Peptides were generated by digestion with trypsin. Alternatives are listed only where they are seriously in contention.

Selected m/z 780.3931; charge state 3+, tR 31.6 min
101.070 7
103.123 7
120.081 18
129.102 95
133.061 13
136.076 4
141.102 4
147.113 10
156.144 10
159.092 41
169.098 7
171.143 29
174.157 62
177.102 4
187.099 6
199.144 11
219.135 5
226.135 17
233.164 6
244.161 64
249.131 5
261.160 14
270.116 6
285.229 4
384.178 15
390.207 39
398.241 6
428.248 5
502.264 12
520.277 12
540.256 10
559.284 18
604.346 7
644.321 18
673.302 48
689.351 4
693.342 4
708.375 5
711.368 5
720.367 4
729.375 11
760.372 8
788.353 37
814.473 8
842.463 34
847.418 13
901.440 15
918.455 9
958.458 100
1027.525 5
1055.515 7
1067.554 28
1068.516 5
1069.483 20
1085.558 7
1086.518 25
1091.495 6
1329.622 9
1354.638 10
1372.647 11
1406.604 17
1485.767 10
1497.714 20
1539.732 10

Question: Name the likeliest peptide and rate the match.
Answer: {"VVTDKEGIPAGWQGLDNGPETR": "secure"}

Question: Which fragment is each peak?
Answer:
  101.070 immonium Q
  159.092 immonium W
  199.144 b2
  428.248 internal KEGI
  502.264 y4
  540.256 internal PAGWQ
  559.284 y5
  711.368 b7-H2O
  729.375 b7
  788.353 y7
  814.473 a8
  842.463 b8
  901.440 y8
  958.458 y9
  1068.516 y10-H2O
  1069.483 y10-NH3
  1086.518 y10
  1329.622 y12
  1497.714 y14

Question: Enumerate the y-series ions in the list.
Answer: y4, y5, y7, y8, y9, y10, y12 and y14.